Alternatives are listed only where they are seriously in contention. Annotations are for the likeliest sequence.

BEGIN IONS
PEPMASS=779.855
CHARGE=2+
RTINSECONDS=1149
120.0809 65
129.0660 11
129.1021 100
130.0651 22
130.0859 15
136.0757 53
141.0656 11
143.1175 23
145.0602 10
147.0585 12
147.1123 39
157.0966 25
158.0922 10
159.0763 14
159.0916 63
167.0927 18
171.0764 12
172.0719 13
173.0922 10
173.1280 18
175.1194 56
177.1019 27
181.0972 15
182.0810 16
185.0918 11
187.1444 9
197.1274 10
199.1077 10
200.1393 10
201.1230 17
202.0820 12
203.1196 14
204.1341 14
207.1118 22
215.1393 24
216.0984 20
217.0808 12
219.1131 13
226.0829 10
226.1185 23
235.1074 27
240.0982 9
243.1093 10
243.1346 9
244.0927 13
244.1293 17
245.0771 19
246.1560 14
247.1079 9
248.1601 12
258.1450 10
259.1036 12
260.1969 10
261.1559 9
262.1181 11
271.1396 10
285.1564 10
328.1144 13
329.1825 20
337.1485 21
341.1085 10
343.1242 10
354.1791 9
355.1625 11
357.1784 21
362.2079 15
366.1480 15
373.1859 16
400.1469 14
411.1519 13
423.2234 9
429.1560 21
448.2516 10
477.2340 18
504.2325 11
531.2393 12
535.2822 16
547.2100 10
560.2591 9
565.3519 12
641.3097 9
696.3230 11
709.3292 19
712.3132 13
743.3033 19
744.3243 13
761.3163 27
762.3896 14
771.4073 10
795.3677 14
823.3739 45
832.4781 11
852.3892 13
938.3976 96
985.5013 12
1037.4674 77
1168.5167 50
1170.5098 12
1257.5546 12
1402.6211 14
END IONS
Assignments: imm. F at 120.0809; a2 at 129.1021; b2 at 157.0966; y1-NH3 at 158.0922; y1 at 175.1194; b3-H2O at 226.1185; b3 at 244.1293; y2 at 246.1560; internal SFM at 366.1480; b4-H2O at 373.1859; y4 at 448.2516; b5-H2O at 504.2325; y5 at 535.2822; y6 at 709.3292; y7 at 823.3739; y8 at 938.3976; y9 at 1037.4674; y10 at 1168.5167; y12 at 1402.6211
Candidate: GVSFMVDNC(+71.04)STTAR, 90%
Modifications: propionamide on C9
Formula: C63H103N19O23S2
Calculated monoisotopic mass: 1557.6916 Da
Organism: Arabidopsis thaliana
Neutral mass: 1557.695 Da

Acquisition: The analysed material came from Arabidopsis thaliana. Digestion was done with trypsin. Which instrument and fragmentation? LTQ and HCD.